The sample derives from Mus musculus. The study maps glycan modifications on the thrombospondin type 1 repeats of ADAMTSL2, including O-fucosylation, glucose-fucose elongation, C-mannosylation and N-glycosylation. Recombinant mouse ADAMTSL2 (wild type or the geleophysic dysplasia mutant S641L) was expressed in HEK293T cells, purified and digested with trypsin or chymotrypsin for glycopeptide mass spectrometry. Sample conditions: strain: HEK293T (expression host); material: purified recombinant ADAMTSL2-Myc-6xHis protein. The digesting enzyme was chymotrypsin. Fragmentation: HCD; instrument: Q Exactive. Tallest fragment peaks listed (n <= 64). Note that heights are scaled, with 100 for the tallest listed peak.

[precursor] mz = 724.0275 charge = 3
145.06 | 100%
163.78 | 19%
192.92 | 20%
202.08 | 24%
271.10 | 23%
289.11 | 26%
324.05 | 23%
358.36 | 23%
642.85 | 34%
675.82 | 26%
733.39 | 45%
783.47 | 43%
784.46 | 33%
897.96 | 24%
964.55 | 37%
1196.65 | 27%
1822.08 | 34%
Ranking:
- SGGSSDTIC[Carbamidomethyl]DLLGAKGKDILY	good
Elemental formula: C92H152N24O34S | Calculated monoisotopic mass: 2169.0623 Da | Explained intensity: 50% | Bonds covered: 6 of 20 | Protein: Cytosolic purine 5'-nucleotidase (Nt5c2, Q3V1L4) | Stretches of unproven order: S1-G2, D6-I8, C9-L12, G13-Y21
What each peak is:
145.06 | 100% "b2"
163.78 | 19% "unassigned"
192.92 | 20% "unassigned"
202.08 | 24% "b3"
271.10 | 23% "b4-H2O"
289.11 | 26% "b4"
324.05 | 23% "unassigned"
358.36 | 23% "unassigned"
642.85 | 34% "unassigned"
675.82 | 26% "unassigned"
733.39 | 45% "y13^2+"
783.47 | 43% "unassigned"
784.46 | 33% "unassigned"
897.96 | 24% "y16^2+"
964.55 | 37% "y9"
1196.65 | 27% "unassigned"
1822.08 | 34% "unassigned"